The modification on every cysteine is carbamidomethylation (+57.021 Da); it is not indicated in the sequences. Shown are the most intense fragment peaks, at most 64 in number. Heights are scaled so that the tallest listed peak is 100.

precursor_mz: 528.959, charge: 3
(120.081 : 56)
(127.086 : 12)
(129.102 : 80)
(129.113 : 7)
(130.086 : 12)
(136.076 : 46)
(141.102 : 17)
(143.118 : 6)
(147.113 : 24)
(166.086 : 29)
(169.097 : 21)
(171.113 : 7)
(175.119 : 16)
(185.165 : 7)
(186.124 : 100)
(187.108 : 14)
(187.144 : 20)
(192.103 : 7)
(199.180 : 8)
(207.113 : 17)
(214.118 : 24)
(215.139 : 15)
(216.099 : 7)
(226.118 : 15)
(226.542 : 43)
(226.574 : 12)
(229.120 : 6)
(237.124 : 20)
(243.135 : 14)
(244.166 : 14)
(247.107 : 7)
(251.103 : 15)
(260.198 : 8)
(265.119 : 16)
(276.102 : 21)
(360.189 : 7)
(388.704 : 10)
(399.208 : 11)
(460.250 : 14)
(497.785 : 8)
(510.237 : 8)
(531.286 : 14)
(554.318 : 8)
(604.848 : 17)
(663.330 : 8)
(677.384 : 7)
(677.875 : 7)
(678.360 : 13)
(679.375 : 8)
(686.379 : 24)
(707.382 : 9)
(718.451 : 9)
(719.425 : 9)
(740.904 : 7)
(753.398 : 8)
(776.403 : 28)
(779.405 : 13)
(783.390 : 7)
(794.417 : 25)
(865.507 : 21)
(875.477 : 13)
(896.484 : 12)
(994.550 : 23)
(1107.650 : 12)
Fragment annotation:
ion	m/z
imm F	120.081
y1-H2O	129.102
y1-NH3	130.086
imm Y	136.076
y1	147.113
a2	186.124
b2	214.118
y2	260.198
y8^2+	497.785
y9^2+	554.318
y10^2+	604.848
b11^2+	663.330
y11-H2O^2+	677.384
y11-NH3^2+	677.875
y11^2+	686.379
y6	718.451
y7	865.507
y8	994.550
y9	1107.650
Candidates, best first:
#1 NVYTIEFSKDKLK (almost certain)
Chemical formula: C73H117N17O22 | Theoretical neutral mass: 1583.8559 Da | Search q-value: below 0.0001 | Protein: Nucleoside-diphosphate sugar epimerase (Ferpe_1332, H9UD16) | Protein's organism: Fervidobacterium pennivorans | Measured neutral mass: 1583.855 Da | Order not shown by the fragments: N1-V2, S8-K11

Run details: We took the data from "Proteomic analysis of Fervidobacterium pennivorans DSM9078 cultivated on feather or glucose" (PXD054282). Source species: Fervidobacterium pennivorans DSM 9078. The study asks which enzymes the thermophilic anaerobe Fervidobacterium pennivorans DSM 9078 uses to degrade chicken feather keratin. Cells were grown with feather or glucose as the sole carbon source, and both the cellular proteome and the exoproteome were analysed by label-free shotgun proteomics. Sample details: strain: DSM 9078; genome: CP003260. Digestion of the proteins employed trypsin. MS used: Orbitrap Exploris 480.